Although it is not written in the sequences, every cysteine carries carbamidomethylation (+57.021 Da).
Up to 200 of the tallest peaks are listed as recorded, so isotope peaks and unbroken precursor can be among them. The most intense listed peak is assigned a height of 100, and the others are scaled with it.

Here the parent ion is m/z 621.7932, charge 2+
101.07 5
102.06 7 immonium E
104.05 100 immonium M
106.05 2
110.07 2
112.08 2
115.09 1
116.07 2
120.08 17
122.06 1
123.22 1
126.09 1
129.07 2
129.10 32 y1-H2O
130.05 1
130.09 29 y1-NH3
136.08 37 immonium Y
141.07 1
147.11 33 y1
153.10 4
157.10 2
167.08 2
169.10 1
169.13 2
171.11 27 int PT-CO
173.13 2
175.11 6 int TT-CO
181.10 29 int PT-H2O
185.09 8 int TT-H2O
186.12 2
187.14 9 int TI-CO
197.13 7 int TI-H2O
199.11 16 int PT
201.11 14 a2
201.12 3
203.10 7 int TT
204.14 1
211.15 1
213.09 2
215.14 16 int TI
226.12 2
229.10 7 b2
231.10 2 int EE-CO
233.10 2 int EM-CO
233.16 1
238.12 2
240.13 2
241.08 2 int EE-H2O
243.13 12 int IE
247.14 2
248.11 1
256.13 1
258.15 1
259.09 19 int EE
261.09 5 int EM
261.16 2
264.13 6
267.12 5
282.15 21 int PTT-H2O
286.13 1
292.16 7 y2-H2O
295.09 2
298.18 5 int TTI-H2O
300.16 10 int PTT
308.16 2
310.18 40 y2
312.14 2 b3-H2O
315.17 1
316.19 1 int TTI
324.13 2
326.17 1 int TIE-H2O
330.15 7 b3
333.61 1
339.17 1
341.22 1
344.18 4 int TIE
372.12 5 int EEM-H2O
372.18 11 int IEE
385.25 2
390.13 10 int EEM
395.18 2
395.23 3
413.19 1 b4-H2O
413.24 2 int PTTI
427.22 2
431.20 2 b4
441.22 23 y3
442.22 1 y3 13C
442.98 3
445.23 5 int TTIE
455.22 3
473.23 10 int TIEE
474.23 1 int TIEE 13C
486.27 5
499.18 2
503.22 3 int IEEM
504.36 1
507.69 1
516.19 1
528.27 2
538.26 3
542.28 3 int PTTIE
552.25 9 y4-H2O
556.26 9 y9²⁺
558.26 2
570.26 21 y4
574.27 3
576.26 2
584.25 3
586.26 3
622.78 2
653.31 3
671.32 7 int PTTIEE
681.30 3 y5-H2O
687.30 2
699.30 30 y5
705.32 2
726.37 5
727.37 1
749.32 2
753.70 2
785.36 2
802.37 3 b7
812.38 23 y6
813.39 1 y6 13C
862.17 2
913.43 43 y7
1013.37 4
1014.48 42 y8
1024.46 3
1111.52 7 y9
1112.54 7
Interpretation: MPTTIEEMYK [firm]
Monoisotopic mass: 1241.5672 Da; Precursor mass error: +3.7 ppm; Share of listed intensity explained: 82%; Bond coverage: 9 of 9; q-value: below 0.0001; Protein: Sugar ABC transporter substrate-binding protein (FUT82_05780, A0AAE6M7A2); Position in protein: 166-175

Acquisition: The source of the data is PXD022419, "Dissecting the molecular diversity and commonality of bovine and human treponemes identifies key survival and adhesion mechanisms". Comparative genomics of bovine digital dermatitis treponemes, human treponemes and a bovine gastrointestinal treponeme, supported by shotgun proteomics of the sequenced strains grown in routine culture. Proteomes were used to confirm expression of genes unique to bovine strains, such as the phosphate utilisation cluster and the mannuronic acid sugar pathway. The sample: material: cell pellet. Protease used: trypsin. Instrument: Q Exactive.